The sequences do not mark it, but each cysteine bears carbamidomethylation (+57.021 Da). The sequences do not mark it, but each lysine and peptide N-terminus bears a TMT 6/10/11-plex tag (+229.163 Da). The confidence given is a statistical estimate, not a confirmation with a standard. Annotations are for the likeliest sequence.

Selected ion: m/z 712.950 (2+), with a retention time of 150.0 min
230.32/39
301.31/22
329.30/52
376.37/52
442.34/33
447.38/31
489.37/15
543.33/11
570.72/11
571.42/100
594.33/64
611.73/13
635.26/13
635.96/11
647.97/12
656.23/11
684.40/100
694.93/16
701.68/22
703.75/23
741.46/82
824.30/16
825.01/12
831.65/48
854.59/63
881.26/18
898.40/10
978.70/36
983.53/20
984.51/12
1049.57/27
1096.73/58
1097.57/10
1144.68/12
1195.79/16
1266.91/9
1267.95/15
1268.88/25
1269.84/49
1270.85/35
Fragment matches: 376.37 (y1), 447.38 (y2), 594.33 (y3), 741.46 (y4), 854.59 (y5), 983.53 (y6), 1096.73 (y7), 329.30 (b1), 442.34 (b2), 571.42 (b3), 684.40 (b4), 831.65 (b5), 978.70 (b6), 1049.57 (b7), 301.31 (a1), 543.33 (a3), 703.75 (precursor-H2O++), 984.51 (y6 isotope), 1097.57 (y7 isotope)
Call: VLEIFFAK, very high, 99%
Calculated mass: 1423.8845 Da
Explained intensity: 69%
Backbone bonds with an ion: 7 of 7
Observed mass: 1423.885 Da
Stretches of unproven order: none

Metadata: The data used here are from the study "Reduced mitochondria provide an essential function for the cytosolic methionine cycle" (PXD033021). The specimen is from Paratrimastix pyriformis. Sample conditions: material: cells; tmt channels: differential centrifugation subcellular fractions (LOPIT). Cleavage enzyme: trypsin. The measurements used Orbitrap Fusion as the mass spectrometer and CID for fragmentation. Fragment masses are of low resolution, good to about 0.5 m/z.